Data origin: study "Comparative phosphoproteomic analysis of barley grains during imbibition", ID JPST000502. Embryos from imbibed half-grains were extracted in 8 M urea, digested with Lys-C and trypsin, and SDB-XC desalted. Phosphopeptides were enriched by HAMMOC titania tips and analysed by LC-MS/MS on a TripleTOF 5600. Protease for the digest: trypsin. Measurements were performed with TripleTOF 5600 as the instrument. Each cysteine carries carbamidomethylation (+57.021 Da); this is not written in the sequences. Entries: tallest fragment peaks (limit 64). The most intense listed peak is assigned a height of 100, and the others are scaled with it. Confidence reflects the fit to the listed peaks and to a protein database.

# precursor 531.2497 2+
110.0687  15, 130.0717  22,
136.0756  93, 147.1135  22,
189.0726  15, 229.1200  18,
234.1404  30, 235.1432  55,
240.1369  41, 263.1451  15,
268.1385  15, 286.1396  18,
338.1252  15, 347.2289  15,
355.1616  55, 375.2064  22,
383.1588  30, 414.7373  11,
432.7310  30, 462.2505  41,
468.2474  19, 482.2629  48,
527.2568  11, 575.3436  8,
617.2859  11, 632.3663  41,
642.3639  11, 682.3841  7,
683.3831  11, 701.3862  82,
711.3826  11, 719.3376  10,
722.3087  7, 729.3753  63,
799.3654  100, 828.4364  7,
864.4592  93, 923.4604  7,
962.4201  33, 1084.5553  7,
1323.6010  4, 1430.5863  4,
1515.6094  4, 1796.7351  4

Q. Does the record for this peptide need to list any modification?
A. Yes. Present: phosphorylation on S3.

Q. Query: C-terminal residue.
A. Lysine, symbol K.

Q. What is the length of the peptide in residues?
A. It has 9 residues.

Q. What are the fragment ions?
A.
y1 +K: 147.11
y2 +S: 234.14
y3 +L: 347.23
y4 +D: 462.25
y5 +I: 575.34
y6 +G: 632.37
y7 +S[+79.9663]: 799.37
y8 +Y: 962.42
y7-H3PO4: 701.39
y8-H3PO4: 864.46
y8-H3PO4 2+: 432.73
b6-H3PO4: 617.29
a2: 235.14
precursor-H3PO4 2+: 482.26
int(ID): 229.12
int(GID): 286.14
imm(Y): 136.08

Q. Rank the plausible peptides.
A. VYS[+79.9663]GIDLSK - 0.99

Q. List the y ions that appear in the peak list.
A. y1, y2, y3, y4, y5, y6, y7 and y8.

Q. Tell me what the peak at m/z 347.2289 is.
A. The identity of the m/z 347.2289 peak is y3: the last 3 residues (LSK), charge 1+.

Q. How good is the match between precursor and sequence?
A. The mass error is +0.6 ppm, as the calculated m/z is 531.2494.